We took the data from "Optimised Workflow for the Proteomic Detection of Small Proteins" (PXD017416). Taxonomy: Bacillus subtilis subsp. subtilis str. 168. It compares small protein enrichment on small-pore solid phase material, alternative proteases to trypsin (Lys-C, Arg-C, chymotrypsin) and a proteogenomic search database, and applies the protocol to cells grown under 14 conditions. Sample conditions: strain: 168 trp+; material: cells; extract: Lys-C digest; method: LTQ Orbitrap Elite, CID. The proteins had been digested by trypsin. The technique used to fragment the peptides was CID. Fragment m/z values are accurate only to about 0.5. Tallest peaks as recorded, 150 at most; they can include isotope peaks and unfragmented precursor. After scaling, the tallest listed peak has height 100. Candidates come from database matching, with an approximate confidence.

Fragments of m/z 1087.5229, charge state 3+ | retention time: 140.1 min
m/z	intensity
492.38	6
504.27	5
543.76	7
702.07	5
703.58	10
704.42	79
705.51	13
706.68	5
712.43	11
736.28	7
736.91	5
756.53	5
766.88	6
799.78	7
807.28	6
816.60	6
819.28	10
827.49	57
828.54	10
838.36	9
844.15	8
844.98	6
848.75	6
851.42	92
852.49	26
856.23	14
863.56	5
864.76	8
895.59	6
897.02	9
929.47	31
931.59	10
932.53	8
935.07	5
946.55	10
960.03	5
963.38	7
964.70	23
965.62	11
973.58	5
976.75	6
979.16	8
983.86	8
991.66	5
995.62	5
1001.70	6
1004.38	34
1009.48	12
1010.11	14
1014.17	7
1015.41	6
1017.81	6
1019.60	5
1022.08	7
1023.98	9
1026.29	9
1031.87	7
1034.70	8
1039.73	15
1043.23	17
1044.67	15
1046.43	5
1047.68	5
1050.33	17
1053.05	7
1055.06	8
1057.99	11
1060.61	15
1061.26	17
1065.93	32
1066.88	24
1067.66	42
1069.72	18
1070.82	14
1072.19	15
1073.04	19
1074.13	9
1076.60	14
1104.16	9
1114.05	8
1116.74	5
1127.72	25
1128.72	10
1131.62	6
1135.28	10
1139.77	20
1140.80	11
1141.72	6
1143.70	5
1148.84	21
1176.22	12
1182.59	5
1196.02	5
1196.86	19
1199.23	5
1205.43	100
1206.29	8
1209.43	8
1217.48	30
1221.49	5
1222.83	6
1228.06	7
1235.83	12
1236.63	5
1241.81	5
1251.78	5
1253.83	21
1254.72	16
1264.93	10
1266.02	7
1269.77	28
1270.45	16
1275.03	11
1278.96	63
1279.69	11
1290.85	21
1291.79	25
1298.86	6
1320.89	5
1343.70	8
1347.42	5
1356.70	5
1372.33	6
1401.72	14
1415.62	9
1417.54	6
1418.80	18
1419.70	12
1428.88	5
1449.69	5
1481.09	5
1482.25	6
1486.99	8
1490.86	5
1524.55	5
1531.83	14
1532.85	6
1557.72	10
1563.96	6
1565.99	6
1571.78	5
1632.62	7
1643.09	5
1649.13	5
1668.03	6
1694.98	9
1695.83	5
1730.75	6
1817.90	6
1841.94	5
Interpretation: ARDVQAADPDTLPN[Deamidated]TYLQYYLFPDDMVK
Confidence: possible, 60%
Close rivals: ARDVQAADPDTLPNTYLQ[Deamidated]YYLFPDDMVK - unlikely, 35%
Protein's organism: Bacillus subtilis | Measured neutral mass: 3259.547 Da
Peaks accounted for for the first candidate: 492.38 -> y4 | 704.42 -> y6 | 851.42 -> y7 | 964.70 -> y8 | 1127.72 -> y9 | 1290.85 -> y10 | 1418.80 -> y11 | 1531.83 -> y12 | 1694.98 -> y13 | 1004.38 -> y16++ | 1061.26 -> y17++ | 712.43 -> b7 | 827.49 -> b8 | 1039.73 -> b10 | 1253.83 -> b12 | 1067.66 -> b19++ | 1205.43 -> b21++ | 1278.96 -> b22++ | 1557.72 -> b27++ | 946.55 -> y8-H2O | 1235.83 -> b12-H2O | 1196.86 -> b21-H2O++ | 1270.45 -> b22-H2O++ | 705.51 -> y6 M+1 | 828.54 -> b8 M+1 | 852.49 -> y7 M+1 | 965.62 -> y8 M+1 | 1128.72 -> y9 M+1 | 1254.72 -> b12 M+1 | 1419.70 -> y11 M+1 | 1532.85 -> y12 M+1 | 1695.83 -> y13 M+1